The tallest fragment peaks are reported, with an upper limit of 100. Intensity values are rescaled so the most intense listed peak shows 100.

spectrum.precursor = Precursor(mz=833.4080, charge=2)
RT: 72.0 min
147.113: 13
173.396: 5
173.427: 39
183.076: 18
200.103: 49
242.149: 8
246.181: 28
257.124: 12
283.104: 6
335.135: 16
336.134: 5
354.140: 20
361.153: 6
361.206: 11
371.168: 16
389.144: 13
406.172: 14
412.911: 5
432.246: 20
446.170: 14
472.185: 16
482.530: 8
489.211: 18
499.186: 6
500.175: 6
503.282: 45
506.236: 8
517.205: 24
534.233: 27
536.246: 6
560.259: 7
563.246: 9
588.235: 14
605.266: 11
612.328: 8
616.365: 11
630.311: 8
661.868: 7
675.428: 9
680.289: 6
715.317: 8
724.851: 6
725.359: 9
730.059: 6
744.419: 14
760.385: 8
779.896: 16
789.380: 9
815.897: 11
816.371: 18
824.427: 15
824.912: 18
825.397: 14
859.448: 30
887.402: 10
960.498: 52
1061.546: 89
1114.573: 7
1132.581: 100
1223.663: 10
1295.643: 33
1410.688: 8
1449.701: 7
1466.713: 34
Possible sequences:
#1 AQGNYATTDQIAADVK, probability 0.99
Formula: C70H112N20O27
Intensity explained: 68%
Bond coverage: 14 of 15
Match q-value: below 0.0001
Observed mass: 1664.801 Da
Fragment ions:
y1 147.113
b2-NH3 183.076
b2 200.103
int. QI 242.149
y2 246.181
b3 257.124
int. GNY 335.135
b4-NH3 354.140
y3 361.206
b4 371.168
int. GNYA 406.172
y4 432.246
y5 503.282
a5 506.236
b5-NH3 517.205
b5 534.233
b6-NH3 588.235
b6 605.266
y6 616.365
y14-H2O++ 724.851
y14-H2O++ isotope 725.359
y7 744.419
y15-NH3++ 789.380
y8 859.448
y9 960.498
y10 1061.546
y11-H2O 1114.573
y11 1132.581
y12 1295.643
y14 1466.713

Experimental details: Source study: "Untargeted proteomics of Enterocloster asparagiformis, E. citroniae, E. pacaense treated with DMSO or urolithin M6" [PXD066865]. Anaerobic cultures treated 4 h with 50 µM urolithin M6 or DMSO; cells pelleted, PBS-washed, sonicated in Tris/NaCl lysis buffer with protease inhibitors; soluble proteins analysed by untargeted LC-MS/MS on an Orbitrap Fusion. Peptides were generated by digestion with trypsin. Instrument of acquisition: Orbitrap Fusion.